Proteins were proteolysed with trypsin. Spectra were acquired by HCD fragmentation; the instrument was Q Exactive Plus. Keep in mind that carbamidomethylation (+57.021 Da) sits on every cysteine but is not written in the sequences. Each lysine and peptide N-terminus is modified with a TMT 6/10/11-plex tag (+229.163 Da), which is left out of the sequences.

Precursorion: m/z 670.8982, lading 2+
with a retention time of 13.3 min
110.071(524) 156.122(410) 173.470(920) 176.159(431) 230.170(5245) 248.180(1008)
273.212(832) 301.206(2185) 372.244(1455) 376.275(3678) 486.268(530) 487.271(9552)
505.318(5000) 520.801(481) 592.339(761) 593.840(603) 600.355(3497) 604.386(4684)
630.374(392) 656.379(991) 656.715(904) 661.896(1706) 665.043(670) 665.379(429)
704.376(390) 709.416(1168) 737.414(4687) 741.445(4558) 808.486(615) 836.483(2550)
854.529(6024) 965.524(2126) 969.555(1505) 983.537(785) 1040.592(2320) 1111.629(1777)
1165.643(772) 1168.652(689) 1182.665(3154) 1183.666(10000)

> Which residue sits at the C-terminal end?
Lysine, i.e. K.

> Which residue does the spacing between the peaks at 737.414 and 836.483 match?
They sit 99.069 apart, and that matches valine (V) (residue mass 99.068).

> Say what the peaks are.
b(3) = 487.271, y(5) = 854.529, intact tag = 230.170, y(2) = 505.318, b(5) = 737.414, y(3) = 604.386, y(4) = 741.445, y(1) = 376.275, b(4) = 600.355, b(6) = 836.483, y(7) = 1040.592, b(1) = 301.206, b(7) = 965.524, precursor-H2O^2 = 661.896, y(6) = 969.555, b(2) = 372.244, a(5) = 709.416, a(1) = 273.212, a(6) = 808.486, immonium H = 110.071, y(7)^2 = 520.801

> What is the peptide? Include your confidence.
AADLHVEK (confident, 99%)